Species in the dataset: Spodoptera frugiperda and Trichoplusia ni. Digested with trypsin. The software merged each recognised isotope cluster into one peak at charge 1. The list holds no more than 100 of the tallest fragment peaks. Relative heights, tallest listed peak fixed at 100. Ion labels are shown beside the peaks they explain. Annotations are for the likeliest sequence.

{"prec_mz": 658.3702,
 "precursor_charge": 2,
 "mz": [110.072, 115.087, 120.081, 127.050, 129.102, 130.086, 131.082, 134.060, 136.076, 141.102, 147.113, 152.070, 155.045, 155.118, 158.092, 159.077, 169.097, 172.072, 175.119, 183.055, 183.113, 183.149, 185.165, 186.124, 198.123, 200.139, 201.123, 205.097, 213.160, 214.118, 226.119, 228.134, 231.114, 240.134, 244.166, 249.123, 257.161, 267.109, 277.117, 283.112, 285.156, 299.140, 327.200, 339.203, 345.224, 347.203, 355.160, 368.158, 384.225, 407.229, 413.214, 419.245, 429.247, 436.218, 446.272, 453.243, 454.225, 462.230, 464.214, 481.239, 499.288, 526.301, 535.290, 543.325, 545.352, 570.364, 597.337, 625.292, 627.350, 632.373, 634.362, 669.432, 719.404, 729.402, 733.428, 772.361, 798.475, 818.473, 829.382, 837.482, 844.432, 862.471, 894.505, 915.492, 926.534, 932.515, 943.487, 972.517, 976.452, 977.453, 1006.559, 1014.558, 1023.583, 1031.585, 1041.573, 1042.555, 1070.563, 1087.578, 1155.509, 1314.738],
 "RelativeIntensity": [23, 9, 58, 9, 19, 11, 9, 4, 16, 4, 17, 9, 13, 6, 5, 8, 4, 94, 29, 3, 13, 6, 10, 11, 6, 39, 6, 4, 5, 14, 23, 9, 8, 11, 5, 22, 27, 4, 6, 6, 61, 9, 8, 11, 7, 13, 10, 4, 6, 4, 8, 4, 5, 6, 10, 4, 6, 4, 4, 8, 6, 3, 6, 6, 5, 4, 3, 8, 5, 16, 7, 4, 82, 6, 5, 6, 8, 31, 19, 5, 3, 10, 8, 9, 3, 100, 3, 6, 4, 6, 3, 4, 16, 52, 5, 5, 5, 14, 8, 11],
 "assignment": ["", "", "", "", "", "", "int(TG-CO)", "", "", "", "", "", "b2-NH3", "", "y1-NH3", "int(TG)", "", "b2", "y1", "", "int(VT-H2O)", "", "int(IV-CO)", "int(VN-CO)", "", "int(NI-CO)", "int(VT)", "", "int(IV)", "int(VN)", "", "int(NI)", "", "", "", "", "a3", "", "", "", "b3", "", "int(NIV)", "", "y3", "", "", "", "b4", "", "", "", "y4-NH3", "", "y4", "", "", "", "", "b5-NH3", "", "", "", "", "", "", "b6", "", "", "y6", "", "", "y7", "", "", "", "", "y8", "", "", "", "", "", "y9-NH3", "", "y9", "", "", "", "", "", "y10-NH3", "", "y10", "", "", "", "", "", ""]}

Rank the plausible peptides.
GNIVNVSSVTGLR (confidence 0.99)

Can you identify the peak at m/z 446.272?
You are looking at y4 at m/z 446.272, which corresponds to the last 4 residues (TGLR), charge 1+.

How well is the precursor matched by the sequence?
The calculated m/z is 658.3701, so the error is +0.2 ppm.

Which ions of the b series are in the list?
b2, b3, b4 and b6.